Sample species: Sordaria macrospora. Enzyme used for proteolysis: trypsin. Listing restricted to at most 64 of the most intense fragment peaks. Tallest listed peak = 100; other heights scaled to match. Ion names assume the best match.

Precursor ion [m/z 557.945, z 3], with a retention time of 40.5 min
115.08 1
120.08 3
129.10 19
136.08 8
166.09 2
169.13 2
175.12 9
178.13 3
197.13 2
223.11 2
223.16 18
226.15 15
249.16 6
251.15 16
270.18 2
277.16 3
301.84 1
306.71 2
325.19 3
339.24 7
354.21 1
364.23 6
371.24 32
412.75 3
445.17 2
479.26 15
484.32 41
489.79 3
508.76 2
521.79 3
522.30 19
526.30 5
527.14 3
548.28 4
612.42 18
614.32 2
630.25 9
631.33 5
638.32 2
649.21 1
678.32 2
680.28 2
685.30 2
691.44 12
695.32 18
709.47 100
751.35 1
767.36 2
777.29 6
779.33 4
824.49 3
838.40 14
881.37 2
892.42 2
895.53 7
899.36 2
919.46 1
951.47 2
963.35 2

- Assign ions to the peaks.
  y1: 175.12
y3: 371.24
y4: 484.32
y5: 612.42
y5 2+: 306.71
y6: 709.47
y7: 824.49
y7 2+: 412.75
y8: 895.53
y9 2+: 521.79
b2: 251.15
b3: 364.23
b4: 479.26
b5: 630.25
b6: 777.29
b8: 963.35
y3-NH3: 354.21
y9-CH4SO 2+: 489.79
b8-CH4SO: 899.36
a2: 223.16
internal PV-CO: 169.13
internal PV: 197.13
internal PK: 226.15
internal PKL: 339.24
internal LDC[Trioxidation]M[Oxidation]: 527.14

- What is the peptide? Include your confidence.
  HILDC[Trioxidation]M[Oxidation]ADPKLPVR (very likely)

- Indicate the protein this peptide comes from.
  Importin N-terminal domain-containing protein (SMACR_05388, A0A8S8ZIZ8), residues 513 to 526.

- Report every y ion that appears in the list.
  y1, y3, y4, y5, y6, y7, y8 and y9.